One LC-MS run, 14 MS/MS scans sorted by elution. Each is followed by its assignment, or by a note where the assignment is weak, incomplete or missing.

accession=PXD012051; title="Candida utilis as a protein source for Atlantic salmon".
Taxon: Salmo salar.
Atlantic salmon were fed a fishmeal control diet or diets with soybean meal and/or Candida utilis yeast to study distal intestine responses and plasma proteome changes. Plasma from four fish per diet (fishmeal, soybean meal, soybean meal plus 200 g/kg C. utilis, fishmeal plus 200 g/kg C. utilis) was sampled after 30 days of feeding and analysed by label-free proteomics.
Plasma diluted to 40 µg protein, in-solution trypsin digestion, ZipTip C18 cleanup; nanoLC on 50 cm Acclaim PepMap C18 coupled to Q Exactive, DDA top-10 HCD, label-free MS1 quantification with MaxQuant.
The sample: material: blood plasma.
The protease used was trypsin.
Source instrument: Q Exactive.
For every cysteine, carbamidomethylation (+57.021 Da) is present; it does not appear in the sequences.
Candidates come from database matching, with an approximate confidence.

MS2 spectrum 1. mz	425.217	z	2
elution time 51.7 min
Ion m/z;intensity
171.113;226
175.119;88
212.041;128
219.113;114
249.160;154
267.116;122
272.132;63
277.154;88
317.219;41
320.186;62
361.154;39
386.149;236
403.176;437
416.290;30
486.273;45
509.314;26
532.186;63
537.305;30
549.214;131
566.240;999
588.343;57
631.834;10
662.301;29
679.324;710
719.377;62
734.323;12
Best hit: AVIYMN[Ammonia-loss]R (0.75)
Fragment annotation: y1 +R (175.119), y2 +N[Ammonia-loss] (272.132), y3 +M (403.176), y4 +Y (566.240), y5 +I (679.324), b2 +AV (171.113), y3-NH3 (386.149), y4-NH3 (549.214), y5-NH3 (662.301), internal-IY-CO (249.160), internal-IY (277.154)

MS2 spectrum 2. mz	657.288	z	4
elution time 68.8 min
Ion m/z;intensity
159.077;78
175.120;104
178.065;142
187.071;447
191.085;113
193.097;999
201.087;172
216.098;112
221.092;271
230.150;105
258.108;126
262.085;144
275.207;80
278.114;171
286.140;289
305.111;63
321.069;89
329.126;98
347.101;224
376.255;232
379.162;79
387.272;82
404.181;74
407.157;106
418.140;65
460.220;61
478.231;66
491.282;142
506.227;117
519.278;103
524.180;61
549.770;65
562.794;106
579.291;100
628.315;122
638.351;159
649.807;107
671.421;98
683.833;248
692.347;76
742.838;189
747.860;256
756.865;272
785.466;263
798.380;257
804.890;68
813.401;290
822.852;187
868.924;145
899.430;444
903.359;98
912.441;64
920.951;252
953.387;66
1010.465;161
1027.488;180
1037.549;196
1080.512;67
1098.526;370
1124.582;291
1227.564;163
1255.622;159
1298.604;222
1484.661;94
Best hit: GYGEVLTTCCGEAEAQTCFDTKK isolated at M+1 (0.99)
Formula: C108H169N29O41S3; Share of listed intensity explained: 63%
Fragment annotation: y2 +KK (275.207), y3 +T (376.255), y4 +D (491.282), y5 +F (638.351), y6 +C (798.380), y7 +T (899.430), y8 +Q (1027.488), y9 +A (1098.526), y9^2 (549.770), y10 +E (1227.564), y11 +A (1298.604), y11^2 (649.807), y13 +GE (1484.661), y13^2 (742.838), y14^2 +C (822.852), y16^2 +TC (953.387), b2 +GY (221.092), b3 +G (278.114), b4 +E (407.157), b5 +V (506.227), y8-NH3 (1010.465), y9-H2O (1080.512), a2 (193.097), a4 (379.162), a5 (478.231), internal-GE-CO (159.077), internal-GE (187.071), internal-EA (201.087), internal-TK (230.150), internal-GEA (258.108), internal-TC (262.085), internal-GEV (286.140), internal-CC (321.069), internal-CGE (347.101), internal-CGEA (418.140), internal-TCFD (524.180)

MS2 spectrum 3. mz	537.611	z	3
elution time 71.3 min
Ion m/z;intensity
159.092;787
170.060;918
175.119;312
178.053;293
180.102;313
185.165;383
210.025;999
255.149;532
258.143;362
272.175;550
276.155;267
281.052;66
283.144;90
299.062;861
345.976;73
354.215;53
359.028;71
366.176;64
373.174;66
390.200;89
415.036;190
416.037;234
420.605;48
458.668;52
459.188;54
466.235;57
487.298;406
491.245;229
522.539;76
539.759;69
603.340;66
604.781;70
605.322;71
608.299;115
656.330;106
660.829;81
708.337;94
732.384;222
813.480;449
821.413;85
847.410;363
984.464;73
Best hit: WLVLDHN[Deamidated]QITNEK (0.98)
Formula: C72H111N19O23; Share of listed intensity explained: 31%
Fragment annotation: y2 +EK (276.155), y3 +N (390.200), y4 +T (491.245), y6 +QI (732.384), y7 +N[Deamidated] (847.410), y8 +H (984.464), y11^2 +VLD (656.330), y2-H2O (258.143), y3-NH3 (373.174), a2 (272.175), internal-LDH (366.176), immonium W (159.092)

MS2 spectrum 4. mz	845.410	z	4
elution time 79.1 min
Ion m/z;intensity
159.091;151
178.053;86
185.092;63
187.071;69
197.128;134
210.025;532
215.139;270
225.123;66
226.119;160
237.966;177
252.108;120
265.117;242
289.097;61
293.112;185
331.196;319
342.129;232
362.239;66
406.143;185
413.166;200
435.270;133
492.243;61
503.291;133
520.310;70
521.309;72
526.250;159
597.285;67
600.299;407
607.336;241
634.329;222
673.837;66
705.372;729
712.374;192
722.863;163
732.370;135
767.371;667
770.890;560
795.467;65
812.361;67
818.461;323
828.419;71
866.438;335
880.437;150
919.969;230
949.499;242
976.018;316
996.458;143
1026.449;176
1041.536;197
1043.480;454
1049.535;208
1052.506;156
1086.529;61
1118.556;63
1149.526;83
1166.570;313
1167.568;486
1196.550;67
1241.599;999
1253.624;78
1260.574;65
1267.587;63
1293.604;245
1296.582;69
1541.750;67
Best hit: AILHNYSEDPITVRVELMEN[Deamidated]GEVCSSASKK isolated at M+1 (0.90)
Formula: C143H233N39O51S2; Share of listed intensity explained: 28%
Fragment annotation: y3 +SKK (362.239), y5 +SA (520.310), y6 +S (607.336), y7 +C (767.371), y8 +V (866.438), y10 +GE (1052.506), y12 +EN[Deamidated] (1296.582), b4 (435.270), b6 +NY (712.374), b9 +SED (1043.480), b11 +PI (1253.624), b17^2 (976.018), b18^2 +M (1041.536), y5-NH3 (503.291), y11-H2O (1149.526), b9-NH3 (1026.449), internal-EDP (342.129), y5+i (521.309)

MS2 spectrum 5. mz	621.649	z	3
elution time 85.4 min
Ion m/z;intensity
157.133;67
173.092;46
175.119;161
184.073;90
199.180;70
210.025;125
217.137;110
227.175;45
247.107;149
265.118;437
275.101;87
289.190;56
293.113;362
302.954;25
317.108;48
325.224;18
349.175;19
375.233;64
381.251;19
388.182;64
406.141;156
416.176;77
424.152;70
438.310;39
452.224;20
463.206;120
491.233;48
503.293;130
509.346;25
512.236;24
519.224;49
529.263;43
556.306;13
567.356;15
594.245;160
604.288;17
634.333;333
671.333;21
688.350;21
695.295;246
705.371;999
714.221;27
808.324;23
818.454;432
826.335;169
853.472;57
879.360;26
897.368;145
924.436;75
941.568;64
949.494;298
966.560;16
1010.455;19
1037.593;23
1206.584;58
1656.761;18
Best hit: SDNVLKPVIAMTMCQR (0.99)
Formula: C77H135N23O24S3; Share of listed intensity explained: 25%
Fragment annotation: y1 +R (175.119), y3 +CQ (463.206), y4 +M (594.245), y5 +T (695.295), y6 +M (826.335), y7 +A (897.368), y8 +I (1010.455), y10 +PV (1206.584), b3 +SDN (317.108), b4 +V (416.176), b5 +L (529.263), b8 +KPV (853.472), b9 +I (966.560), b10 +A (1037.593), y6-H2O (808.324), y7-H2O (879.360), b5-NH3 (512.236), a4 (388.182), internal-KPV (325.224), internal-PVIA (381.251)

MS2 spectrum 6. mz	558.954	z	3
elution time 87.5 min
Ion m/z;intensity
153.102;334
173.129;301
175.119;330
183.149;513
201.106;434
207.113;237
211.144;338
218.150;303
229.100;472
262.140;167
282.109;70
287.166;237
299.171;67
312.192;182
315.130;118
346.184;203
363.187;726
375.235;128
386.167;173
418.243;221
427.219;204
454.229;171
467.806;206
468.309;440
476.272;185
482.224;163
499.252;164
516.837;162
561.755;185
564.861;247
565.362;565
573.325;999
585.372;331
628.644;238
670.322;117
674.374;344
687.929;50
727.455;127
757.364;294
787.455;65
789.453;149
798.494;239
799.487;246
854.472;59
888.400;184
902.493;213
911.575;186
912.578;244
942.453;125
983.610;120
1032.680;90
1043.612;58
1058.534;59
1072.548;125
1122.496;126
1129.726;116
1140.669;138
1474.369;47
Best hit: AAENIAAMDLTPITDK isolated at M+1 (0.99)
Formula: C71H120N18O26S; Share of listed intensity explained: 28%
Fragment annotation: y2 +DK (262.140), y3 +T (363.187), y4 +I (476.272), y5 +P (573.325), y5^2 (287.166), y6 +T (674.374), y7 +L (787.455), b4 (386.167), b5 +I (499.252), b5-NH3 (482.224), internal-NIA (299.171), internal-LTP (312.192), internal-AEN (315.130), internal-DLTP (427.219)

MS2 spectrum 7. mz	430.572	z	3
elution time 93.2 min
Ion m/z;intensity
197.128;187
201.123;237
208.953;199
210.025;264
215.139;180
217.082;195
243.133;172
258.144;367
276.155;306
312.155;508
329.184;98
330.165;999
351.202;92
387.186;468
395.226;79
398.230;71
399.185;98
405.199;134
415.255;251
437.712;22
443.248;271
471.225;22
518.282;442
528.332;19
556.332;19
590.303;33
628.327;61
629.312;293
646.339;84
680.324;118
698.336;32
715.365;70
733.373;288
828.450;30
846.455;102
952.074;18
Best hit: ITDLLSQLEEK isolated at M+1 (0.99)
Formula: C56H97N13O21; Share of listed intensity explained: 84%
Fragment annotation: y2 +EK (276.155), y3 +E (405.199), y4 +L (518.282), y5 +Q (646.339), y6 +S (733.373), y7 +L (846.455), b2 +IT (215.139), b3 +D (330.165), b4 +L (443.248), b5 +L (556.332), y2-H2O (258.144), y3-H2O (387.186), y5-H2O (628.327), y5-NH3 (629.312), y6-H2O (715.365), y7-H2O (828.450), b2-H2O (197.128), b3-H2O (312.155), a4 (415.255), internal-LS (201.123), internal-TD (217.082), internal-LE (243.133), internal-LSQ (329.184)

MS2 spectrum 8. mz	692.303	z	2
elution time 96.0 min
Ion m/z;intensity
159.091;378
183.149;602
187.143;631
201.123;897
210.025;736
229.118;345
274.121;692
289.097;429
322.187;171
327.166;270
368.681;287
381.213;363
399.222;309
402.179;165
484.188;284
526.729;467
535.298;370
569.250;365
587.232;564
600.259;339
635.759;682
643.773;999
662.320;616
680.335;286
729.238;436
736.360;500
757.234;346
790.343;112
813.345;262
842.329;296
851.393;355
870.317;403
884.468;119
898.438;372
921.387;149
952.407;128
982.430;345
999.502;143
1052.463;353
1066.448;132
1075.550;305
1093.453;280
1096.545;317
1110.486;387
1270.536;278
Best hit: ICQMDAIPITSP plus a calcium ion in place of two protons (+37.947 Da), site not determined (0.90)
Fragment annotation: y8 (851.393), y9 +M (982.430), y10 +Q (1110.486), y11 +C (1270.536), b2 +IC (274.121), b3 +Q (402.179), b6 +MD[Cation:Ca]A (757.234), b7 +I (870.317), y4-H2O (399.222), y10-NH3 (1093.453), a6 (729.238), a7 (842.329)

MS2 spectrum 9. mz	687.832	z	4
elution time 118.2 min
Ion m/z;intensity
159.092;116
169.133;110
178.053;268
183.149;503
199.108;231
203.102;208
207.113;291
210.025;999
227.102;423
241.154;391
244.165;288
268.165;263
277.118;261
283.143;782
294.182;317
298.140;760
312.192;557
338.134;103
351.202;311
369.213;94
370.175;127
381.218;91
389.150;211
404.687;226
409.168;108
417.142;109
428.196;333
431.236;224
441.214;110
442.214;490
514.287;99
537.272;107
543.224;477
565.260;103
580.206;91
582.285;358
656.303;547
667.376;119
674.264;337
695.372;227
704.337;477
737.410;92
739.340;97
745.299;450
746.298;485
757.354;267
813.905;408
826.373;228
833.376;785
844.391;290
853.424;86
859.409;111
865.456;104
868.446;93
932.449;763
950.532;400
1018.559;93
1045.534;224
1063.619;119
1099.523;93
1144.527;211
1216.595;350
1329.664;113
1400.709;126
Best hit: ICDPGLTSFEPEALGNLVEGTDFHK isolated at M+2 (0.98)
Formula: C121H184N30O41S; Share of listed intensity explained: 39%
Fragment annotation: y3 +FHK (431.236), y6 +GTD (704.337), y7 +E (833.376), y8 +V (932.449), y9 +L (1045.534), y11 +GN (1216.595), y12 +L (1329.664), y13 +A (1400.709), y15^2 +PE (813.905), b3 +ICD (389.150), b5 +PG (543.224), b6 +L (656.303), b7 +T (757.354), b8 +S (844.391), b7-H2O (739.340), b8-H2O (826.373), internal-PGL (268.165), internal-PEA (298.140), internal-PGLT (369.213), internal-PEALGN (582.285)

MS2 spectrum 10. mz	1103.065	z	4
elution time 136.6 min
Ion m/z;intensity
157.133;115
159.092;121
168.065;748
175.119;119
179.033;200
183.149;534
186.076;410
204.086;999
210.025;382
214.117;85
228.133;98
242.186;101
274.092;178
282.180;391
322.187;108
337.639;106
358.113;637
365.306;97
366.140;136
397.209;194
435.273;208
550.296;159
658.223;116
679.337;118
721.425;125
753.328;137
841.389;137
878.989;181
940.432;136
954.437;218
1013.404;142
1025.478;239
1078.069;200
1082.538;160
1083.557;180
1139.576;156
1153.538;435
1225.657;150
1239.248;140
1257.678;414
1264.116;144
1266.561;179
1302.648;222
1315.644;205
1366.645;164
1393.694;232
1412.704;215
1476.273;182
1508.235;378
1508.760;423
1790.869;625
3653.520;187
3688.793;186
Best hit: LAPLADNMQAQLKPLAENMQAQLKPLVDNVQAQM[Oxidation]EDLFR isolated at M+1 (0.40) or LAPLADN[Deamidated]MQAQLKPLAENMQAQLKPLVDNVQAQM[Oxidation]EDLFR (0.20) or LAPLADNMQAQLKPLAEN[Deamidated]MQAQLKPLVDNVQAQM[Oxidation]EDLFR (0.10) or LAPLADNMQ[Deamidated]AQLKPLAENMQAQLKPLVDNVQAQM[Oxidation]EDLFR (0.05)
Deamidation and a 13C precursor both add about 1 Da.
Fragment annotation for the first candidate: y1 +R (175.119), y2 +F (322.187), y3 +L (435.273), y4 +D (550.296), y5 +E (679.337), y7 +QM[Oxidation] (954.437), y8 +A (1025.478), y9 +Q (1153.538), y11 +NV (1366.645), y15 (1790.869), y22^2 (1302.648), b3 +LAP (282.180), y24-H2O^2 (1393.694), a2 (157.133), internal-PLAD (397.209)

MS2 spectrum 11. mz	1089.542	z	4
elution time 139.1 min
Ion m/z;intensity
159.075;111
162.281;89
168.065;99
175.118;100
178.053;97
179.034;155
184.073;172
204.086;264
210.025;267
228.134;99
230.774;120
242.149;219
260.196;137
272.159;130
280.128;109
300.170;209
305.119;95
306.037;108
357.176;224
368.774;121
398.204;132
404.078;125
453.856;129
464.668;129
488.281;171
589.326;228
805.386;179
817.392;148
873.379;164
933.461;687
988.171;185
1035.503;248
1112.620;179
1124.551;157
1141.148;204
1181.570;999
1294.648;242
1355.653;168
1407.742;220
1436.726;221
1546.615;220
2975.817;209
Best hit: SAIQDYSDEGTQKYDMQIVMSLNTVKLIFTGATDTNNLK isolated at M+2 (0.55)
Fragment annotation: y2 +LK (260.196), y4 +NN (488.281), y5 +T (589.326), y9 (933.461), y11 +FT (1181.570), y12 +I (1294.648), y13 +L (1407.742), b2 +SA (159.075), b3 +I (272.159), internal-IQD (357.176)

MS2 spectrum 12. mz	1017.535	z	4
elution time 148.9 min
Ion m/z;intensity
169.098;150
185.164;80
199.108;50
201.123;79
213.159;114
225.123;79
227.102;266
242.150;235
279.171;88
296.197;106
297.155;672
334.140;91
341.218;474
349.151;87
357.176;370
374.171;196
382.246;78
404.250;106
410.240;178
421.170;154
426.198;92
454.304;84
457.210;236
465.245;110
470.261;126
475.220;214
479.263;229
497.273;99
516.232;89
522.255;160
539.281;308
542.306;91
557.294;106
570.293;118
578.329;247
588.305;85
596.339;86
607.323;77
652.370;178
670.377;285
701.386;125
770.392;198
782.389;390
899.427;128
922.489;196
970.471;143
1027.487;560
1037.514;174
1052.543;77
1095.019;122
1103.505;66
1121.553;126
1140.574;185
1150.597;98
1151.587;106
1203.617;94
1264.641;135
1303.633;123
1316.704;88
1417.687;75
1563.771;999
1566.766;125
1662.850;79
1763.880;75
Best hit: LQDISIPAQISVPEFTILSSYTVPAMNIDFEEIKEK isolated at M+1 (0.90)
Formula: C185H293N41O59S; Share of listed intensity explained: 50%
Fragment annotation: y3 +KEK (404.250), y7 (922.489), y8 +D (1037.514), y9 +I (1150.597), y10 +N (1264.641), y13 +PAM (1563.771), y13^2 (782.389), y14 +V (1662.850), y15 +T (1763.880), b2 +LQ (242.150), b3 +D (357.176), b4 +I (470.261), b5 +S (557.294), b6 +I (670.377), b2-NH3 (225.123), b5-H2O (539.281), b6-H2O (652.370), internal-PAQ (297.155), internal-PEF (374.171), internal-IPAQ (410.240), internal-PEFT (475.220), internal-PAQIS (497.273), internal-PEFTI (588.305), internal-PAQISV (596.339), internal-PEFTIL (701.386)

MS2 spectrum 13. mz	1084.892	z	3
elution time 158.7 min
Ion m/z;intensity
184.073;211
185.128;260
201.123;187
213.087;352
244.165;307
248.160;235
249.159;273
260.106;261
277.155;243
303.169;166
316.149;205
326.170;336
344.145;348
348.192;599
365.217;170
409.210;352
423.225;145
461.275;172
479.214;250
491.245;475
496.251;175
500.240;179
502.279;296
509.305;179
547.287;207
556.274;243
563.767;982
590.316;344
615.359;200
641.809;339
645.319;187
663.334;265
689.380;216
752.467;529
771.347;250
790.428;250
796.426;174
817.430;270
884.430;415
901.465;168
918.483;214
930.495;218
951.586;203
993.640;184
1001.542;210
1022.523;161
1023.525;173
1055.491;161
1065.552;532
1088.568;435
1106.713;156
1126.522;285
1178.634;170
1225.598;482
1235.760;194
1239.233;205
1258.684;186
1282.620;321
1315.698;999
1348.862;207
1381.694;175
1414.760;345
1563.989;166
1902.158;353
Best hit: HGSTIM[Oxidation]GAIGNAVGVIDDLVGGLSALSDLHAFK isolated at M+1 (0.99)
Formula: C142H231N39O46S; Share of listed intensity explained: 50%
Fragment annotation: y3 +AFK (365.217), y4 +H (502.279), y5 +L (615.359), y7 +SD (817.430), y7^2 (409.210), y8 +L (930.495), y9 +A (1001.542), y10 +S (1088.568), y12 +GL (1258.684), y13 +G (1315.698), y14 +V (1414.760), b5 (496.251), b8 +M[Oxidation]GA (771.347), b9 +I (884.430), b11 +GN (1055.491), b12 +A (1126.522), b12^2 (563.767), b13 +V (1225.598), b14 +G (1282.620), b14^2 (641.809), b15 +V (1381.694), y2-NH3 (277.155), y3-NH3 (348.192), internal-AI (185.128), internal-LS (201.123), internal-LSD (316.149), internal-IDD (344.145)

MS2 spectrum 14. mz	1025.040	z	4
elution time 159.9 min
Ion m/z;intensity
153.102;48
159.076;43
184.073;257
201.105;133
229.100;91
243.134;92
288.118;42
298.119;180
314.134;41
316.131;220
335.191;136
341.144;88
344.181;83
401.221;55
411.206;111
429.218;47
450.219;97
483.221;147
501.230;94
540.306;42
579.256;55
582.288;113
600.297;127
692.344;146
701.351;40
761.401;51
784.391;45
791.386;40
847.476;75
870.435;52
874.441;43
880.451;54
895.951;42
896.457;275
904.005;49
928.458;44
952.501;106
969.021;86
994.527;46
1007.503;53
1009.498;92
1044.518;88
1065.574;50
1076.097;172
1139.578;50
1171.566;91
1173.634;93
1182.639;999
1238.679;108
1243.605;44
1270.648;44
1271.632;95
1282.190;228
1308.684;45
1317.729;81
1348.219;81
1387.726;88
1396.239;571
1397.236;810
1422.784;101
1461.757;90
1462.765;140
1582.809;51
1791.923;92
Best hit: GTEAAAVTTIEIM[Oxidation]PMSLPDTIMLNRPFLLFILEDSTK isolated at M+2 (0.95)
Formula: C183H300N42O57S3; Share of listed intensity explained: 44%
Fragment annotation: y3 +STK (335.191), y4 +D (450.219), y5 +E (579.256), y6 +L (692.344), y8 +FI (952.501), y9 +L (1065.574), y12 +PFL (1422.784), y16^2 (969.021), y18^2 +TI (1076.097), y21^2 +LPD (1238.679), y22^2 +S (1282.190), y24^2 +PM (1396.239), b2 +GT (159.076), b3 +E (288.118), b6 +AAA (501.230), b7 +V (600.297), b8 +T (701.351), b11 +TIE (1044.518), y20-NH3^2 (1173.634), y24-NH3^2 (1387.726), b4-H2O (341.144), b6-H2O (483.221), b7-H2O (582.288), b9-H2O (784.391), b12-H2O (1139.578), internal-PMS-H2O (298.119), internal-PDT (314.134), internal-PMS (316.131), internal-TIE (344.181), internal-PMSL (429.218)